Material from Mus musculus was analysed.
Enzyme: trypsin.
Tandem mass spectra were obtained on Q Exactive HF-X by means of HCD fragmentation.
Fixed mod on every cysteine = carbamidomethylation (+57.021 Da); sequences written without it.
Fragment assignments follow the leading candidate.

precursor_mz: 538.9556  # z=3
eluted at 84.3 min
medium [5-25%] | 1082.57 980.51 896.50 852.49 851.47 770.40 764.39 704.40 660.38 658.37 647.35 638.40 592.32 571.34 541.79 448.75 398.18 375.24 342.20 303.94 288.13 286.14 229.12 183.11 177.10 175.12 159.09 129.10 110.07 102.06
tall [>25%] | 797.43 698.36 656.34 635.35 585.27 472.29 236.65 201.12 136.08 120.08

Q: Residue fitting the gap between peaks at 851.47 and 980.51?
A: A difference of 129.04 is observed; it matches glutamate (E), residue mass 129.04.

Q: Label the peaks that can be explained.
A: 102.06 imm(E), 120.08 imm(F), 136.08 imm(Y), 175.12 y1, 236.65 y4^2, 375.24 y3, 472.29 y4, 635.35 y5, 704.40 b6, 764.39 y6, 851.47 b7, 980.51 b8

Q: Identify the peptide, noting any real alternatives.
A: LKEYLGFEYPLSR
Confidence: 99%
Runners-up: none found

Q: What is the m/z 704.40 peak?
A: The ion at m/z 704.40 is b6, corresponding to the first 6 residues (LKEYLG), charge 1+.

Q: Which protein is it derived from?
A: Rab15 effector protein (Rep15, Q9D7T1), residues 35 to 47.